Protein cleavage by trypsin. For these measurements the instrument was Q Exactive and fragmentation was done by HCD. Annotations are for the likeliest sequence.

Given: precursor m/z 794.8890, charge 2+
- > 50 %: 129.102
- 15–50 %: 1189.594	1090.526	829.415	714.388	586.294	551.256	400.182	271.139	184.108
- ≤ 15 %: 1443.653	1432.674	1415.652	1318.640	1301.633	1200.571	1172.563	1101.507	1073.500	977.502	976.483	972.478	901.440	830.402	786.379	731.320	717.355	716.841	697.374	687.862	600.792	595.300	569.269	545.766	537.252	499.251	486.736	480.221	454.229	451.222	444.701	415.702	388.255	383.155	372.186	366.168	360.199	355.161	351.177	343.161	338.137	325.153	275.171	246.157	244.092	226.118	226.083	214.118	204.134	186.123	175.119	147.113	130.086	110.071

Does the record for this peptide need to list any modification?
Yes. Mods: carbamidomethylation on the N-terminus.

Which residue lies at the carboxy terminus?
R, that is, arginine.

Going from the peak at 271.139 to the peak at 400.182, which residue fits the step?
With a residue mass of 129.043, glutamate (E) matches the gap of 129.043.

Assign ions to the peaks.
129.102: a1; 714.388: y6; 400.182: b3; 586.294: y5; 271.139: b2; 1090.526: y9; 1189.594: y10; 829.415: y7; 1318.640: y11; 976.483: y8; 244.092: NE internal; 1432.674: y12; 186.123: VN-CO internal; 1073.500: y9-NH3; 360.199: y3; 175.119: y1; 343.161: NEV internal; 499.251: b4; 595.300: y10++; 1415.652: y12-NH3; 545.766: y9++; 537.252: y9-NH3++; 214.118: VN internal; 716.841: y12++; 786.379: prec-NH3++; 569.269: y5-NH3; 383.155: b3-NH3; 1172.563: y10-NH3; 372.186: a3; 226.083: NE-H2O internal; 246.157: y2; 325.153: NEV-H2O internal

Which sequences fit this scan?
(cam)-VNEVNFDKPENAR
How sure: fairly confident
Other possibilities: none close

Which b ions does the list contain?
b2, b3 and b4.

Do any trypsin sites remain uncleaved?
There are none.

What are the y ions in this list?
y1, y2, y3, y5, y6, y7, y8, y9, y10, y11 and y12.

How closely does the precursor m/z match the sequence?
A theoretical m/z of 794.8893 puts the error at -0.4 ppm.